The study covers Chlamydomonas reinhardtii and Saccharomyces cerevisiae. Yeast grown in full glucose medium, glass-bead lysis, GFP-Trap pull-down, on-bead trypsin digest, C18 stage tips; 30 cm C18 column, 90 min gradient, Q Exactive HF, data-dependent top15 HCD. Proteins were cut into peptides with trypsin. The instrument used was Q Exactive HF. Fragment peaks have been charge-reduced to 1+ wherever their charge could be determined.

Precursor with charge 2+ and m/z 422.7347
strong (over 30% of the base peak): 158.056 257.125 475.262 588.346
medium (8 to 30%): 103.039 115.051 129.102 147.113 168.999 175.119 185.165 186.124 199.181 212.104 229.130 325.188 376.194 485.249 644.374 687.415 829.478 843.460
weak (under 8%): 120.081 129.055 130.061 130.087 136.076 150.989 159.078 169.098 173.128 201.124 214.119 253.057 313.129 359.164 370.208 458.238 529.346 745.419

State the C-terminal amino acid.
It is arginine (R).

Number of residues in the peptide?
Its length is 7 residues.

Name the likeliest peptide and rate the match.
(carb)-NVIVSNR - 0.90

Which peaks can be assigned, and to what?
130.061 a1, 158.056 b1, 175.119 y1, 229.130 a2, 257.125 b2, 359.164 y3-NH3, 370.208 b3, 376.194 y3, 458.238 y4-NH3, 475.262 y4, 588.346 y5, 687.415 y6

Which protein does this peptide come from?
Large ribosomal subunit protein uL10 (RPP0, P05317, Saccharomyces cerevisiae), residues 98 to 104.